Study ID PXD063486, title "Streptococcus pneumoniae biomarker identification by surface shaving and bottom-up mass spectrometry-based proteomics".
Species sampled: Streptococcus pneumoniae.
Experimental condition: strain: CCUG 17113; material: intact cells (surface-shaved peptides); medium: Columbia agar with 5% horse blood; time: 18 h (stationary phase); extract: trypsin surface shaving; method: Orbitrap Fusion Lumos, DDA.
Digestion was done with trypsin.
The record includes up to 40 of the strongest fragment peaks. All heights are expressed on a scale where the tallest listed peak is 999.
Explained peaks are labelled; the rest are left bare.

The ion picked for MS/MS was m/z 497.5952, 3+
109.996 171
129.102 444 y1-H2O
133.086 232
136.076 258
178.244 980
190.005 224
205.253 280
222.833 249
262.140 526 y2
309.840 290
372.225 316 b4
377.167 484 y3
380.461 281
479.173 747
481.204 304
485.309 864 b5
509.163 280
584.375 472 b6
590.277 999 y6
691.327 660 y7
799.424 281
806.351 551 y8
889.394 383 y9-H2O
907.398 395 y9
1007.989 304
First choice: TKAAIVTDTGGVDDK (prob. 99%)
Theoretical neutral mass: 1489.7624 Da; Mass error: +0.9 ppm; Matched intensity: 56%; Cleavages seen: 8 of 14; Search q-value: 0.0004; Observed mass: 1489.764 Da; Stretches of unproven order: T1-A4, G10-V12, D14-K15